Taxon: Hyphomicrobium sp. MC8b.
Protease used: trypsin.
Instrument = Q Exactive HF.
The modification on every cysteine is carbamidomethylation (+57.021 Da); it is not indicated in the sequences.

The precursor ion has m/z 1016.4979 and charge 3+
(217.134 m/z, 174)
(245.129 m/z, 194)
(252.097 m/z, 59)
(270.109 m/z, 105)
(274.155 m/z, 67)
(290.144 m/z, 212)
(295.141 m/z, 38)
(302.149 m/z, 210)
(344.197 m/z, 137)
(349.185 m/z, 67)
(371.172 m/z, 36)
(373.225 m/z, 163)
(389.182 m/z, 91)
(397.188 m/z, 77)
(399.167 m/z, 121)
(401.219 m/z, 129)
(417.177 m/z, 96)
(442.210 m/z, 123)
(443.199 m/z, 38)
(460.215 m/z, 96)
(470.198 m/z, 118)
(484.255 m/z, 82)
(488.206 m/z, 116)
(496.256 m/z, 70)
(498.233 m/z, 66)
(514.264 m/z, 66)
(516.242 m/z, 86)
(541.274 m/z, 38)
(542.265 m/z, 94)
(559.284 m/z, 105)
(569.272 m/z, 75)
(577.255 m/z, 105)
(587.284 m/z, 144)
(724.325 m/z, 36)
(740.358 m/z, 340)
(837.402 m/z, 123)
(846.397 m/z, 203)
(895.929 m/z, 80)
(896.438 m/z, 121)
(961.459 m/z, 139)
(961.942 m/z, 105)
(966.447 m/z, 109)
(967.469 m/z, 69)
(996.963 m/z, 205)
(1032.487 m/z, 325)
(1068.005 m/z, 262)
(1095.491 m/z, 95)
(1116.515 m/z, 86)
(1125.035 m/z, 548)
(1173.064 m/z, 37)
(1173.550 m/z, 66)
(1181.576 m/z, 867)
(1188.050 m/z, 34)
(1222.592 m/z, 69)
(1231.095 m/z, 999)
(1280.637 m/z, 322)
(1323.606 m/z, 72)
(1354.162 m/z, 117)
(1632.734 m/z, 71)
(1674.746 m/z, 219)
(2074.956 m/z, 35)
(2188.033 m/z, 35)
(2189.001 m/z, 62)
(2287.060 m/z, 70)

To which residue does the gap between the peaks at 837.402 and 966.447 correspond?
Gap 129.045: glutamate (E), residue mass 129.043.

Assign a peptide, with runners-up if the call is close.
#1 ADGPFVVLNAAAMVPDRVEEELFGTEDR (secure, 99%)

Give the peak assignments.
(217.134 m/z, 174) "internal PF-CO"
(245.129 m/z, 194) "internal PF"
(252.097 m/z, 59) "unassigned"
(270.109 m/z, 105) "internal DGP"
(274.155 m/z, 67) "unassigned"
(290.144 m/z, 212) "y(2)"
(295.141 m/z, 38) "unassigned"
(302.149 m/z, 210) "internal GPF"
(344.197 m/z, 137) "internal PFV"
(349.185 m/z, 67) "unassigned"
(371.172 m/z, 36) "unassigned"
(373.225 m/z, 163) "unassigned"
(389.182 m/z, 91) "unassigned"
(397.188 m/z, 77) "unassigned"
(399.167 m/z, 121) "unassigned"
(401.219 m/z, 129) "internal GPFV"
(417.177 m/z, 96) "internal DGPF"
(442.210 m/z, 123) "unassigned"
(443.199 m/z, 38) "unassigned"
(460.215 m/z, 96) "a(5)"
(470.198 m/z, 118) "b(5)-H2O"
(484.255 m/z, 82) "unassigned"
(488.206 m/z, 116) "b(5)"
(496.256 m/z, 70) "unassigned"
(498.233 m/z, 66) "unassigned"
(514.264 m/z, 66) "internal RVEE"
(516.242 m/z, 86) "unassigned"
(541.274 m/z, 38) "unassigned"
(542.265 m/z, 94) "unassigned"
(559.284 m/z, 105) "a(6)"
(569.272 m/z, 75) "b(6)-H2O"
(577.255 m/z, 105) "y(5)"
(587.284 m/z, 144) "b(6)"
(724.325 m/z, 36) "y(6)"
(740.358 m/z, 340) "y(12)++"
(837.402 m/z, 123) "y(7)"
(846.397 m/z, 203) "y(14)++"
(895.929 m/z, 80) "y(15)++"
(896.438 m/z, 121) "b(9)-NH3"
(961.459 m/z, 139) "y(16)++"
(961.942 m/z, 105) "unassigned"
(966.447 m/z, 109) "y(8)"
(967.469 m/z, 69) "b(10)-NH3"
(996.963 m/z, 205) "y(17)++"
(1032.487 m/z, 325) "y(18)++"
(1068.005 m/z, 262) "y(19)++"
(1095.491 m/z, 95) "y(9)"
(1116.515 m/z, 86) "y(20)-NH3++"
(1125.035 m/z, 548) "y(20)++"
(1173.064 m/z, 37) "y(21)-NH3++"
(1173.550 m/z, 66) "unassigned"
(1181.576 m/z, 867) "y(21)++"
(1188.050 m/z, 34) "unassigned"
(1222.592 m/z, 69) "y(22)-NH3++"
(1231.095 m/z, 999) "y(22)++"
(1280.637 m/z, 322) "y(23)++"
(1323.606 m/z, 72) "y(11)"
(1354.162 m/z, 117) "y(24)++"
(1632.734 m/z, 71) "unassigned"
(1674.746 m/z, 219) "y(14)-NH3"
(2074.956 m/z, 35) "unassigned"
(2188.033 m/z, 35) "unassigned"
(2189.001 m/z, 62) "unassigned"
(2287.060 m/z, 70) "unassigned"

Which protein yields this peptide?
Fis family two component sigma-54 specific transcriptional regulator (HYPDE_30318, N0B417, Hyphomicrobium denitrificans), residues 190 to 217.

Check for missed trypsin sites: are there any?
No cut occurred after R17, so the count is 1.